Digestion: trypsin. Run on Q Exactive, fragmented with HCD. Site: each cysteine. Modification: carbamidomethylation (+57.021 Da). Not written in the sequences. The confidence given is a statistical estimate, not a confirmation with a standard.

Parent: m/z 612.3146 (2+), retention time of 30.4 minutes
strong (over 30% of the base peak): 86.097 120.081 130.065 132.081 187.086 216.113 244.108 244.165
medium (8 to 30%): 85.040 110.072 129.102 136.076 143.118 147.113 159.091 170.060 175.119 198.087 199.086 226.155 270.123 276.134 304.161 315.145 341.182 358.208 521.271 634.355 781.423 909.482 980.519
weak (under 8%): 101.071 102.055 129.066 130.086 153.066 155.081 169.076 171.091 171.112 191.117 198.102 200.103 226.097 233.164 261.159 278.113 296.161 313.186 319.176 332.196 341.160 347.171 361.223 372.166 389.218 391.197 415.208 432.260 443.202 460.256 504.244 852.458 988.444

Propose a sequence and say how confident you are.
GWAGAFLYNPK [0.99]

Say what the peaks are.
86.10: immonium L/I | 101.07: internal-AG-28 | 120.08: immonium F | 129.07: internal-AG | 129.10: y1-18 | 130.09: y1-17 | 136.08: immonium Y | 147.11: y1 | 159.09: immonium W | 200.10: internal-AGA | 216.11: a2 | 226.10: b2-18 | 226.16: y2-18 | 233.16: internal-FL-28 | 244.11: b2 | 244.17: y2 | 261.16: internal-FL | 276.13: internal-GAF | 278.11: internal-YN | 315.15: b3 | 332.20: internal-AFL | 341.18: y3-17 | 347.17: internal-AGAF | 358.21: y3 | 372.17: b4 | 389.22: internal-GAFL | 391.20: internal-LYN | 415.21: a5 | 443.20: b5 | 504.24: y4-17 | 521.27: y4 | 634.36: y5 | 781.42: y6 | 852.46: y7 | 909.48: y8 | 980.52: y9